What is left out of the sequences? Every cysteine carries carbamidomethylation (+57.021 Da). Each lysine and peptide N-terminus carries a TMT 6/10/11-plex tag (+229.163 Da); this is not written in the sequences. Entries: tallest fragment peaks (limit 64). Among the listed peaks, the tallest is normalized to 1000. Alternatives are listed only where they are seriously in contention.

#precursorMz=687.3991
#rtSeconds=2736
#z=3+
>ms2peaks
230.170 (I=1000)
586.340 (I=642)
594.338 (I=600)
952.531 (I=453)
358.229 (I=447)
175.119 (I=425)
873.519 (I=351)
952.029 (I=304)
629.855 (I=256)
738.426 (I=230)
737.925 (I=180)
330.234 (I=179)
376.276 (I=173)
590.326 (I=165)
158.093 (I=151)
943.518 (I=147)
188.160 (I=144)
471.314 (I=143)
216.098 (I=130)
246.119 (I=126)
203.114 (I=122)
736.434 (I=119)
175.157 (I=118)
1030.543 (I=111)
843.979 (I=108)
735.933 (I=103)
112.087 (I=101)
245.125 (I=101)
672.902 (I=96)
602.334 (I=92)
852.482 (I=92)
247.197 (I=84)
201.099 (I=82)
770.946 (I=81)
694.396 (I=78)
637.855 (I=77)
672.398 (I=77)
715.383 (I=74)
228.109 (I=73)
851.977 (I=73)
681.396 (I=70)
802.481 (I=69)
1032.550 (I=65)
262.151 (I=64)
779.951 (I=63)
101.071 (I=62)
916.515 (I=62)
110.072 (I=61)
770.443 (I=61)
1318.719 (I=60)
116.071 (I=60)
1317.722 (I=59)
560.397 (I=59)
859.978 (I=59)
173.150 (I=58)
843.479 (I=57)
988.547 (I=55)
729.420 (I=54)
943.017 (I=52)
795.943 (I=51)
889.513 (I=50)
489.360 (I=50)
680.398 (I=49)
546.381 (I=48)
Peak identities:
* 175.119 = y1 +R
* 262.151 = y2 +S
* 590.326 = y5 +SQL
* 802.481 = y7 +LV
* 873.519 = y8 +A
* 988.547 = y9 +D
* 737.925 = y11^2 +EK
* 851.977 = y13^2 +LD
* 358.229 = b1 +Q
* 471.314 = b2 +L
* 586.340 = b3 +D
* 715.383 = b4 +E
* 594.338 = b6^2 +KD
* 629.855 = b7^2 +A
* 735.933 = b9^2 +LV
* 843.479 = b11^2 +SQ
* 158.093 = y1-NH3
* 245.125 = y2-NH3
* 729.420 = y11-NH3^2
* 770.443 = b10-H2O^2
* 330.234 = a1
* 681.396 = prec-H2O^3
* 216.098 = internal SQ
* 602.334 = internal DEK
* 101.071 = Imm-Q
* 112.087 = Imm-R-NH3
* 230.170 = intact tag
* 736.434 = b9^2 iso1
* 738.426 = y11^2 iso1
* 770.946 = b10-H2O^2 iso1
* 843.979 = b11^2 iso1
* 852.482 = y13^2 iso1
Top hit: QLDEKDALVSQLSR (almost certain, 99%)
Modifications: only the fixed ones | Precursor error: +3.7 ppm | Share of listed intensity explained: 67% | Backbone bonds with an ion: 11 of 13 | Protein's organism: Mus musculus

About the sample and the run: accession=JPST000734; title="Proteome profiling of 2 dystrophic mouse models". Organism: Mus musculus. Sample details: strain: C57BL/6 background; material: tibialis anterior muscle; health: mixed: healthy and Duchenne muscular dystrophy models; time: 16 weeks of age; multiplexed genotypes: wild type, mdx, mdx52 (3 mice each); fraction: IEF fraction 52. Enzyme used for proteolysis: trypsin. The instrument was Q Exactive, and the fragmentation method was HCD.